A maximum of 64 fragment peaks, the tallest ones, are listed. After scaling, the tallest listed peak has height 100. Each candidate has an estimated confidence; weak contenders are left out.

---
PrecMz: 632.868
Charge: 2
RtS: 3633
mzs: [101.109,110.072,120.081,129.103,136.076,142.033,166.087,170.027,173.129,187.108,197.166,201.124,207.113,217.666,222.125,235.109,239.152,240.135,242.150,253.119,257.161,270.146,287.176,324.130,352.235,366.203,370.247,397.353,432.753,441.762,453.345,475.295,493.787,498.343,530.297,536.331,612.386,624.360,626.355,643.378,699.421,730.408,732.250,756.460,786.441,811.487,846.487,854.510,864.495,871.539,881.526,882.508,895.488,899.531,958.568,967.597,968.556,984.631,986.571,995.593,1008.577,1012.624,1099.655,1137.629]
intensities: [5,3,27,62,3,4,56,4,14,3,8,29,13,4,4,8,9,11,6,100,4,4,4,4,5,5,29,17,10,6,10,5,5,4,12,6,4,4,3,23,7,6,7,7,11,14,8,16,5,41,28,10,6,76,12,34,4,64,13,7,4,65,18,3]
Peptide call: KQIKNSSLLSF (confidence 99%)
Mods: none | Intensity explained: 60% | Bond coverage: 9 of 10 | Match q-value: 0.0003 | Order not fixed by the main ion series: K1-Q2
Assignments: 166.087 y1, 253.119 y2, 366.203 y3, 895.488 y8, 1008.577 y9, 257.161 b2, 370.247 b3, 498.343 b4, 612.386 b5, 699.421 b6, 786.441 b7, 899.531 b8, 1012.624 b9, 1099.655 b10, 235.109 y2-H2O, 239.152 b2-H2O, 240.135 b2-NH3, 352.235 b3-H2O, 881.526 b8-H2O, 882.508 b8-NH3, 441.762 b8-NH3(2+), 995.593 b9-NH3, 101.109 a1, 871.539 a8, 624.360 prec-NH3(2+), 173.129 internal SL-CO, 201.124 internal SL, 242.150 internal QI, 120.081 Imm-F

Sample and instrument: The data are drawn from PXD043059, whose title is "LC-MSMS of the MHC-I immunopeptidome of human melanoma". Organism: Homo sapiens. Recorded for this sample: extract: MHC class I immunoprecipitated peptides. The spectra come from peptides that were not subjected to protease digestion. The data come from orbitrap.